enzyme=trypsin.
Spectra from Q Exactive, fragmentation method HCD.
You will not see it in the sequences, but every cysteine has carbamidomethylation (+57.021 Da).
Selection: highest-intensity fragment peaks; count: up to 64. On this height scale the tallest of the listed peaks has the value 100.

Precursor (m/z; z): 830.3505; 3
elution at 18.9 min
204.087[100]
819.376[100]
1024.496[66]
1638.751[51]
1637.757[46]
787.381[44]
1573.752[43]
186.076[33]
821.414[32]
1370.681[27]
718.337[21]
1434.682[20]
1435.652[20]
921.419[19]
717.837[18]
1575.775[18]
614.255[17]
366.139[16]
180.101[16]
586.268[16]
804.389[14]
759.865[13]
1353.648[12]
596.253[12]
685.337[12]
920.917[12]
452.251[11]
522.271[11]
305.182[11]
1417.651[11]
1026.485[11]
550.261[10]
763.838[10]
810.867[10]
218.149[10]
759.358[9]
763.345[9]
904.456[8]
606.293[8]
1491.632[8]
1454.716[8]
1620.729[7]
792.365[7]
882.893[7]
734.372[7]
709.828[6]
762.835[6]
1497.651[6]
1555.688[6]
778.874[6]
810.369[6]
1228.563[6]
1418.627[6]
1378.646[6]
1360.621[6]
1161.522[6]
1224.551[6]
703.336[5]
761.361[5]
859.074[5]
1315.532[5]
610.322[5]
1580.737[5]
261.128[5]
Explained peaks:
218.149  y(2)
305.182  y(3)
452.251  y(4)
610.322  y(6)
821.414  y(8)
261.128  b(2)
614.255  b(5)
804.389  y(8)-NH3
550.261  b(5)-CH4SO
596.253  b(5)-H2O
761.361  b(7)-CH4SO
586.268  a(5)
186.076  oxonium HexNAc-H2O
204.087  oxonium HexNAc
366.139  oxonium HexHexNAc
717.837  Y0²⁺
819.376  Y1²⁺
920.917  Y2²⁺
1434.682  Y0
1637.757  Y1
718.337  Y0²⁺ isotope
921.419  Y2²⁺ isotope
1638.751  Y1 isotope
Best match: IM(ox)ESHPN(HexNAc2Hex4)GTFSAK 90%
Chemical formula: C101H161N19O51S; Precursor error: -0.5 ppm; Backbone bonds with an ion: 6 of 12; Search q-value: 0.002; Precursor neutral mass: 2488.030 Da; Stretches of unproven order: I1-M2, E3-H5, P6-N7, G8-T9, A12-K13